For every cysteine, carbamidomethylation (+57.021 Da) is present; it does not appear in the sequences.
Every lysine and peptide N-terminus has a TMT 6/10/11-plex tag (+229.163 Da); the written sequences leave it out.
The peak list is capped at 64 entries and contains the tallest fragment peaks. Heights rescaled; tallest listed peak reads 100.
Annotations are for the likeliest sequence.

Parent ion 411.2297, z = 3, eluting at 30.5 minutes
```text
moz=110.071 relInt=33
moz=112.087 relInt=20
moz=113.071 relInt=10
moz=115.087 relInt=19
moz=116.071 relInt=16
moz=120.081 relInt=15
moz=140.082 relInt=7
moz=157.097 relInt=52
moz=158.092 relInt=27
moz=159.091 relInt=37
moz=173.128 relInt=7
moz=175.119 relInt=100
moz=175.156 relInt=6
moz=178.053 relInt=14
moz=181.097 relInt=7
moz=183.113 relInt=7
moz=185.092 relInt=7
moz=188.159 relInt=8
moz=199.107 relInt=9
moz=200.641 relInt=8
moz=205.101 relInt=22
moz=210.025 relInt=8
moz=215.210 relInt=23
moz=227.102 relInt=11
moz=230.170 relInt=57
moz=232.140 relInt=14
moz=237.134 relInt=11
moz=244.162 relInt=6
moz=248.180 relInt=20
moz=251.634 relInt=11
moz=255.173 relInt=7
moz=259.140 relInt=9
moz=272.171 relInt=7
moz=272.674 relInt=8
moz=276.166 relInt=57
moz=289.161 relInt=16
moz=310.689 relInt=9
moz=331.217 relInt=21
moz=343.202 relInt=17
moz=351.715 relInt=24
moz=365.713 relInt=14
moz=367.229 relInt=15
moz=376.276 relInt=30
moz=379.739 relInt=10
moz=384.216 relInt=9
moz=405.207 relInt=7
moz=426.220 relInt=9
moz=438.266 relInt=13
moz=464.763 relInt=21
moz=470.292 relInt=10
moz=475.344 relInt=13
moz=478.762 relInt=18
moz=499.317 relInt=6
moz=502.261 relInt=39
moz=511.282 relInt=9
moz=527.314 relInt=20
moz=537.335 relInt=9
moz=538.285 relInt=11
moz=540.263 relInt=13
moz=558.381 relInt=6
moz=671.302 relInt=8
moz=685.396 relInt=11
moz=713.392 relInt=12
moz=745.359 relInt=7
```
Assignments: y1 at 175.12, y2 at 276.17, y3 at 405.21, y4 at 502.26, y4^2 at 251.63, y6 at 745.36, b1 at 331.22, b2^2 at 244.16, b3^2 at 272.67, b4^2 at 365.71, b6^2 at 478.76, y1-NH3 at 158.09, y2-NH3 at 259.14, b2-NH3 at 470.29, b3-NH3 at 527.31, b4-NH3 at 713.39, immonium R-NH3 at 112.09, immonium W at 159.09, whole tag at 230.17
First choice: TRGWPETR
Match probability: 99%
Also possible: none close
Elemental formula: C51[13C]4H87N16[15N]O15 | Monoisotopic mass: 1230.6672 Da | Precursor error: +0.0 ppm | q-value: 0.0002 | Observed mass: 1230.667 Da | Residues whose order the peaks leave open: none

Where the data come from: Cleaved with trypsin.